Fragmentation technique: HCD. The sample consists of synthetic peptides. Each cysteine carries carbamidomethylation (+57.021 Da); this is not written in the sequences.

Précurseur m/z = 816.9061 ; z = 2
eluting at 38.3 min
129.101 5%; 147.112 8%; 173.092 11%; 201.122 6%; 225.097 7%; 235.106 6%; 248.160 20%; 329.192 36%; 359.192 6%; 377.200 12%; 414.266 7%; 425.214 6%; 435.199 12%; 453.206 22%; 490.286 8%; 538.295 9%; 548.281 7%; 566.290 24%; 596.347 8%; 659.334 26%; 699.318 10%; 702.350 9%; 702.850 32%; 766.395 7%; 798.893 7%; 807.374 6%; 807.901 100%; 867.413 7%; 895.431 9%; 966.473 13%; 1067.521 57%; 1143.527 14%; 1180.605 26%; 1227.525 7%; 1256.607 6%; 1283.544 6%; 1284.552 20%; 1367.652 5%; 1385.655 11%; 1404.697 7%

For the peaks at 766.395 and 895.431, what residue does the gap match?
A gap of 129.036 fits glutamate (E), residue mass 129.043.

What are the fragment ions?
ion	m/z
y1	147.112
y2	248.160
y3	377.200
y4	490.286
y6	766.395
y7	895.431
y8	966.473
y9	1067.521
y10	1180.605
y11 2+	659.334
y12	1404.697
y12 2+	702.850
b4	453.206
b5	566.290
b8	867.413
b10	1143.527
b11	1256.607
b12	1385.655
y1-H2O	129.101
y3-H2O	359.192
b4-H2O	435.199
b5-H2O	548.281
b12-H2O	1367.652
a2	201.122
a4	425.214
a5	538.295
prec-H2O 2+	807.901
int(TA)	173.092
int(SH)	225.097

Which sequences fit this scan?
EVSHITAEFEIETK (0.99)

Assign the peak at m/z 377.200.
You are looking at y3 at m/z 377.200, which corresponds to the last 3 residues (ETK), charge 1+.